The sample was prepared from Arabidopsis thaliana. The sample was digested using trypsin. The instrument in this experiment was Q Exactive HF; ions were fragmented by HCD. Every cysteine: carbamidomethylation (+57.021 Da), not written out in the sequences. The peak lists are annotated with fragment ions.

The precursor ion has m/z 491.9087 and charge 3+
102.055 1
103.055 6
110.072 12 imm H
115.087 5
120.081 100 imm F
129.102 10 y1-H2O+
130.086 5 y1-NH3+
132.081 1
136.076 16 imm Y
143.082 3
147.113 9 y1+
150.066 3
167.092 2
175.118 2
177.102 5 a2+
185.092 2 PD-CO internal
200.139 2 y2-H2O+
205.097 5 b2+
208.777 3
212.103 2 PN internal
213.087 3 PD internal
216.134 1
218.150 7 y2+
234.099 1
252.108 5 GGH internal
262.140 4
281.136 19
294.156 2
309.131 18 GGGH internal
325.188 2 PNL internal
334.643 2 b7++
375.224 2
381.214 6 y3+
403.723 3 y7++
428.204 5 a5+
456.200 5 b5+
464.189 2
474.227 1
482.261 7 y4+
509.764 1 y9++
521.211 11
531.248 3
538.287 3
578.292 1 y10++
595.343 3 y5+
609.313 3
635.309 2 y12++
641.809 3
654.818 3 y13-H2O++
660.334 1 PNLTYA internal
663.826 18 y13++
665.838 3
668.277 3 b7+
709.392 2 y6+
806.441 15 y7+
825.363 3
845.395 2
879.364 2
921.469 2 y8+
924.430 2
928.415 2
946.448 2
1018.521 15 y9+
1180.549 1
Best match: FGGGHPDPNLTYAK, confident, 99%
Mods: none; Molecular formula: C67H96N18O20; Error: -0.4 ppm; Matched intensity: 75%; Cleavages seen: 12 of 13; Observed mass: 1472.704 Da